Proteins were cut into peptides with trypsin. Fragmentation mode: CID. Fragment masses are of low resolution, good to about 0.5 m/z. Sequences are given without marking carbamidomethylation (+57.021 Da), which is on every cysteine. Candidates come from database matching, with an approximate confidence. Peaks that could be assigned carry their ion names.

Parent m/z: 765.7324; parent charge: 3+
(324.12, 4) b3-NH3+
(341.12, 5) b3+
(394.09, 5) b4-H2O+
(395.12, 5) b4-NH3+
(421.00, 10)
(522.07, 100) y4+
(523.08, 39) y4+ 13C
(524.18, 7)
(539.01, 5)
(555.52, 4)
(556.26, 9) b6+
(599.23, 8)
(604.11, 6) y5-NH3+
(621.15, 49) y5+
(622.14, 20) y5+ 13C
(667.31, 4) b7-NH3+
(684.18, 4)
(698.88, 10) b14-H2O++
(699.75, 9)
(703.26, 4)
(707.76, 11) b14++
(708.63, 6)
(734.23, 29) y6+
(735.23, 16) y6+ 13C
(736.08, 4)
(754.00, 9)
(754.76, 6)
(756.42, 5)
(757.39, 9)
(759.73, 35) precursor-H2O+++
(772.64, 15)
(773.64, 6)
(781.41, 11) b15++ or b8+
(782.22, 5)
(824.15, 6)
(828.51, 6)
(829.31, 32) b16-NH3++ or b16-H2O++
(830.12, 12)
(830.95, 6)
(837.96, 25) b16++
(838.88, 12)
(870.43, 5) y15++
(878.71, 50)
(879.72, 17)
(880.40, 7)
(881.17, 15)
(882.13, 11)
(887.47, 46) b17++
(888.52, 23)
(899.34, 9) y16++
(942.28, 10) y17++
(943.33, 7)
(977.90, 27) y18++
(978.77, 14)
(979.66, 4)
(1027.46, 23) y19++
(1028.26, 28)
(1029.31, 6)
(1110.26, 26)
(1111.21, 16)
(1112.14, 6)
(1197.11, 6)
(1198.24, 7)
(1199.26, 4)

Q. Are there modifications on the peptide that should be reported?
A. No, there is none to report.

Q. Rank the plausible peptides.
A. QLVASGKPENFGGEFLVPSYR
Reliability: 0.99